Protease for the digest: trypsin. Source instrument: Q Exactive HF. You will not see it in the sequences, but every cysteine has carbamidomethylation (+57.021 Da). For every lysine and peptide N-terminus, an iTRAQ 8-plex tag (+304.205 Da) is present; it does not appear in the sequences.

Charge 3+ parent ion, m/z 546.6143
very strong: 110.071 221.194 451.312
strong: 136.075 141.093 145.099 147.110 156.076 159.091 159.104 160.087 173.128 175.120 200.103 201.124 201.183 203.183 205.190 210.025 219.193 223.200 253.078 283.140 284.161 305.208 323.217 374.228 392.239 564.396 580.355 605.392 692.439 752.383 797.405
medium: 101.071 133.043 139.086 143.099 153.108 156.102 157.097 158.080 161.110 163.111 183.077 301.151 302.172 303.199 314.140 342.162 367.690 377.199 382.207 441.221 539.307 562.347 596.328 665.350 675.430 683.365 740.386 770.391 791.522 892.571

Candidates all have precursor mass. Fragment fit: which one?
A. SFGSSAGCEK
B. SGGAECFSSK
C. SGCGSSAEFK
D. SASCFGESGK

The answer is A. b and y ions that find a matching peak: 9 for A, 2 for B, 2 for C and 2 for D.

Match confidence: 99%
Peak assignments:
mz,ion
133.043,imm(C(cam))
305.208,tag ion
392.239,b1
451.312,y1
539.307,b2
562.347,y2-H2O
580.355,y2
596.328,b3
665.350,b4-H2O
683.365,b4
740.386,y3
752.383,b5-H2O
770.391,b5
797.405,y4